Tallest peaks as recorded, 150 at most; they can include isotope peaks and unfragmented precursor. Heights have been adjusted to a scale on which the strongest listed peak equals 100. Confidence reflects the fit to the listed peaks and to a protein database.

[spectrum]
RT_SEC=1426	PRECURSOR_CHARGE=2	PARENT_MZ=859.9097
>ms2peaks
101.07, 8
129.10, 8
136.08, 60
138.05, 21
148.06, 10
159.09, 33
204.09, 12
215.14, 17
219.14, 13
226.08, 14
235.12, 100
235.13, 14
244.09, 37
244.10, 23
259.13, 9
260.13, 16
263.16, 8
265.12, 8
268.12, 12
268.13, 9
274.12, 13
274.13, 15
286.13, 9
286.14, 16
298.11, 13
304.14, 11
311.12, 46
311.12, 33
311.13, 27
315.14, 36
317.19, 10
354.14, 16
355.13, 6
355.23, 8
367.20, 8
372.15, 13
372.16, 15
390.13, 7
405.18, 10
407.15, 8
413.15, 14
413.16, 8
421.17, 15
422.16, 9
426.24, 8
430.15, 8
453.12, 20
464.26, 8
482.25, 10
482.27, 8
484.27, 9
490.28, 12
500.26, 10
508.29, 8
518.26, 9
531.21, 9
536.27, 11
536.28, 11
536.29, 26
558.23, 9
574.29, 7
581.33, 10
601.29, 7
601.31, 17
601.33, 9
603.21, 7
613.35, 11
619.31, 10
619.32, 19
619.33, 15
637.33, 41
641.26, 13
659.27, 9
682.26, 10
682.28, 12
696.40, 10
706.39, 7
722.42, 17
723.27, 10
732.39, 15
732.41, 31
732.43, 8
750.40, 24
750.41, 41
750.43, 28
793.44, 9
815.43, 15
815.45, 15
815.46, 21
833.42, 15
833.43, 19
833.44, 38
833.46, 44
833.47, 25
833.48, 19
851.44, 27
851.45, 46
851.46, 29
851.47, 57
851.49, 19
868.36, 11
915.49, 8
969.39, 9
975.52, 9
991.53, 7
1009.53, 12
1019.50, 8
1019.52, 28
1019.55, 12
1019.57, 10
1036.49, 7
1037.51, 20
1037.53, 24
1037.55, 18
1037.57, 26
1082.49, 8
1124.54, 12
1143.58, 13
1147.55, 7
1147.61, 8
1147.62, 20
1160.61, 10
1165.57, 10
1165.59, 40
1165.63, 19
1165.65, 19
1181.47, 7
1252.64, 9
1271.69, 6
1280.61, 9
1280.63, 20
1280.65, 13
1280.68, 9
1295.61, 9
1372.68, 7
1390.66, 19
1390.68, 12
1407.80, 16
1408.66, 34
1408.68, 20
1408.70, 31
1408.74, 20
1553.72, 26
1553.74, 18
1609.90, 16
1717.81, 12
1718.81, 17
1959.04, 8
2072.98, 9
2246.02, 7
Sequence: HPSTLTLTWQDQYE [high, 99%]
Mods: none
Chemical formula: C77H111N19O26
From protein: Interleukin-21 receptor (IL21R, Q9HBE5)
Position in protein: 43-56
Precursor neutral mass: 1717.805 Da
Residues the ladder does not order: H1-P2, S3-L5
Peak annotations:
  148.06 y1
  311.12 y2
  682.26 y5
  868.36 y6
  969.39 y7
  1082.49 y8
  235.12 b2
  536.28 b5
  637.33 b6
  750.41 b7
  851.46 b8
  426.24 b8++
  1037.55 b9
  1165.59 b10
  1280.63 b11
  1408.68 b12
  421.17 y3-H2O
  422.16 y3-NH3
  304.14 b3-H2O
  405.18 b4-H2O
  619.32 b6-H2O
  732.41 b7-H2O
  833.46 b8-H2O
  1019.52 b9-H2O
  1147.61 b10-H2O
  574.29 b10-H2O++
  1390.68 b12-H2O
  1553.74 b13-H2O
  508.29 a5
  722.42 a7
  1718.81 prec
  407.15 internal DQY
  558.23 internal WQDQ
  613.35 internal PSTLTL
  101.07 imm Q
  136.08 imm Y
  159.09 imm W

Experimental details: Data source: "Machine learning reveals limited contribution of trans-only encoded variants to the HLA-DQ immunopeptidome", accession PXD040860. The origin of the sample is Homo sapiens. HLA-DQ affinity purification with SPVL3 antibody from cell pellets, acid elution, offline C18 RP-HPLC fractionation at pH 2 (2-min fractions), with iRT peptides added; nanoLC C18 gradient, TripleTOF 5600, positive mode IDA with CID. Experimental condition: run type: fraction series; strain: IHW09084; material: HLA-homozygous B lymphoblastoid cells; medium: RPMI with 15% fetal bovine serum and sodium pyruvate; extract: HLA-DQ-bound peptides (SPVL3 antibody affinity eluate); fraction: RP-HPLC fraction 22. The experiment did not involve protease digestion of the sample. For these measurements the instrument was TripleTOF 5600.